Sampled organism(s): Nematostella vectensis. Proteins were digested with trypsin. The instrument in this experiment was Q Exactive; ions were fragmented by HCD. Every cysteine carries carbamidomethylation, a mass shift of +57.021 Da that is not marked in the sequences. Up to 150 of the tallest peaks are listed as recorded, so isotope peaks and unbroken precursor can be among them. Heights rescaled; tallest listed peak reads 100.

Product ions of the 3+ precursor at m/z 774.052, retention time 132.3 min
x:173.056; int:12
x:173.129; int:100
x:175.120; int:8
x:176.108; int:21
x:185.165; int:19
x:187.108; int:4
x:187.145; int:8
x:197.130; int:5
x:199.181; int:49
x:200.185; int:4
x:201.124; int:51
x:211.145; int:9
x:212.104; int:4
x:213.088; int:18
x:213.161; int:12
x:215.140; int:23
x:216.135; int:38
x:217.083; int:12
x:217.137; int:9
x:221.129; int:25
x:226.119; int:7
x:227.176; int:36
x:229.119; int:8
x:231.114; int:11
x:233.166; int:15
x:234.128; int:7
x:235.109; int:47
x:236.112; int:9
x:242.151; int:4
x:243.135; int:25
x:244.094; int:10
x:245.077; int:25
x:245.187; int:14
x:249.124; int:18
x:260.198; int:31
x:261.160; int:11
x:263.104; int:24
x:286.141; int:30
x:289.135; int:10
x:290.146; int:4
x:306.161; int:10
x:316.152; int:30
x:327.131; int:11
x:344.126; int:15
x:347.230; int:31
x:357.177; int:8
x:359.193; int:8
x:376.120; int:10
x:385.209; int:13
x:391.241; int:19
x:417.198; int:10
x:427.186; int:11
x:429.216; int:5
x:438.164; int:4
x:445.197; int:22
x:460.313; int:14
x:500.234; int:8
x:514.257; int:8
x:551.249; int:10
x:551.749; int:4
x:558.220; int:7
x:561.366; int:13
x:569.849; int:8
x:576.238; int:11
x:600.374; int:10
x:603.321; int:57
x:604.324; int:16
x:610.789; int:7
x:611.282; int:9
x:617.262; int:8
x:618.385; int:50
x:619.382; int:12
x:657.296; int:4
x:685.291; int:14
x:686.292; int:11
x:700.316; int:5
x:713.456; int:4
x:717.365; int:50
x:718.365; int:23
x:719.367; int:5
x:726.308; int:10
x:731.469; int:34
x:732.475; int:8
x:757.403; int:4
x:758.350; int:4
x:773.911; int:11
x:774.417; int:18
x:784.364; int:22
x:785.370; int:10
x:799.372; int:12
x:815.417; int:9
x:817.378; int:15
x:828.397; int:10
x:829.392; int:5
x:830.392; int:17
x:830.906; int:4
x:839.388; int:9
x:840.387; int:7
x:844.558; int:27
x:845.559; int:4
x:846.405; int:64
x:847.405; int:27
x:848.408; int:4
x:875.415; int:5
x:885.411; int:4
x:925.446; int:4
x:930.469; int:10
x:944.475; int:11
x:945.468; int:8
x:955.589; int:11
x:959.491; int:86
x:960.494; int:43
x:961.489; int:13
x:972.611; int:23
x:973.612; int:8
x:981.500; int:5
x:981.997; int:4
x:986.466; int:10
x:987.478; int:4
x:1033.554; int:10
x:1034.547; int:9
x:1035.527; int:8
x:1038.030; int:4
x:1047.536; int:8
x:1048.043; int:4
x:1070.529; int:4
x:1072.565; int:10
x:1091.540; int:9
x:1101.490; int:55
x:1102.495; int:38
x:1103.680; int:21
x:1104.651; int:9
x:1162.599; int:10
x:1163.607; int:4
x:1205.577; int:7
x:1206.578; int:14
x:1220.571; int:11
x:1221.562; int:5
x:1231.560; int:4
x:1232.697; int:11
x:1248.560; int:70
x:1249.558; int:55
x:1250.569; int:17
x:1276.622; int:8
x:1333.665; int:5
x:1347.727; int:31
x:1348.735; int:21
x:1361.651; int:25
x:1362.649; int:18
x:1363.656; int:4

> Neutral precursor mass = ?
A neutral mass of 2319.134 Da follows from (m/z − 1.00728) × 3.

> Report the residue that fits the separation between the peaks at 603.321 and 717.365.
Peak-to-peak difference 114.044; matches asparagine (N), residue mass 114.043.

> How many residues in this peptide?
It contains 20 residues.

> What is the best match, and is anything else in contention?
DFLDGHVTTDFILENPDMLK
ID confidence: high

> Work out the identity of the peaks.
235.109 a2, 236.112 a2 iso1, 260.198 y2, 263.104 b2, 286.141 internal LDG, 327.131 internal NPD, 357.177 internal LEN, 391.241 y3, 417.198 internal VTTD, 551.249 b10++, 551.749 b10++ iso1, 603.321 y5, 604.324 y5 iso1, 685.291 b6, 686.292 b6 iso1, 717.365 y6, 718.365 y6 iso1, 719.367 y6 iso2, 784.364 b7, 785.370 b7 iso1, 828.397 y7-H2O, 846.405 y7, 847.405 y7 iso1, 848.408 y7 iso2, 885.411 b8, 959.491 y8, 960.494 y8 iso1, 961.489 y8 iso2, 986.466 b9, 987.478 b9 iso1, 1072.565 y9, 1101.490 b10, 1102.495 b10 iso1, 1220.571 a11, 1248.560 b11, 1249.558 b11 iso1, 1250.569 b11 iso2, 1361.651 b12, 1362.649 b12 iso1, 1363.656 b12 iso2

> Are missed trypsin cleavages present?
None.

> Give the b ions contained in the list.
b2, b6, b7, b8, b9, b10, b11 and b12.

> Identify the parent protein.
Pyruvate carboxylase (NEMVEDRAFT_v1g178585, A7RIZ1), residues 483 to 502.

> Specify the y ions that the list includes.
y2, y3, y5, y6, y7, y8 and y9.